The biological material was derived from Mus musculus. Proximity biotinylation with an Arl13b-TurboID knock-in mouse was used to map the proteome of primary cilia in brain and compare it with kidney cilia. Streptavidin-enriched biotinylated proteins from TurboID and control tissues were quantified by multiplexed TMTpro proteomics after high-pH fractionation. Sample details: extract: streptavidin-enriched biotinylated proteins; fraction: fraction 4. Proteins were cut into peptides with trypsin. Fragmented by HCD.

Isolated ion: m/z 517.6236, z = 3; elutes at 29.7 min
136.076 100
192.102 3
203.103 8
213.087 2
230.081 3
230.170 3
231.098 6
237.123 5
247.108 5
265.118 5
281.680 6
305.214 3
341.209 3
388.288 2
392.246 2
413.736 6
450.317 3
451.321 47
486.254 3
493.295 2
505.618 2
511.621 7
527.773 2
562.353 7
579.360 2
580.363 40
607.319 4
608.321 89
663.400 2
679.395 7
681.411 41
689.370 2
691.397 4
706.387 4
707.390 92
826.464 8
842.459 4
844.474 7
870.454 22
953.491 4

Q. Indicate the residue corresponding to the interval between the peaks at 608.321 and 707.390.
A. gap=99.069; residue=valine (V); residue mass=99.068

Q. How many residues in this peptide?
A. Residues: 8.

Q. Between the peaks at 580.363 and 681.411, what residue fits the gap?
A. The difference is 101.048, which corresponds to threonine (T), residue mass 101.048.

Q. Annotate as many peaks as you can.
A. y1 451.32, y2 580.36, y3 681.41, y3^2 341.21, y4 844.47, b1 392.25, b2 493.30, b3 608.32, b4 707.39, b5 870.45, y2-H2O 562.35, y2-H2O^2 281.68, y3-H2O 663.40, y4-H2O 826.46, y4-H2O^2 413.74, b6-H2O 953.49, a4 679.40, a5 842.46, precursor-H2O^3 511.62, int. TE-CO 203.10, int. TE-H2O 213.09, int. TE 231.10, int. YT-CO 237.12, int. YT-H2O 247.11, int. YT 265.12, immonium Y 136.08, cleaved tag 305.21

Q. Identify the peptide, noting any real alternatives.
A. [TMTpro]-STDVYTEK[TMTpro] [99%]

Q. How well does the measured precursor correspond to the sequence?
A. Compared with the calculated m/z (517.6234), the error amounts to +0.3 ppm.

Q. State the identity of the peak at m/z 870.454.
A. The peak at m/z 870.454 comes from b5, that is, the first 5 residues (STDVY), charge 1+.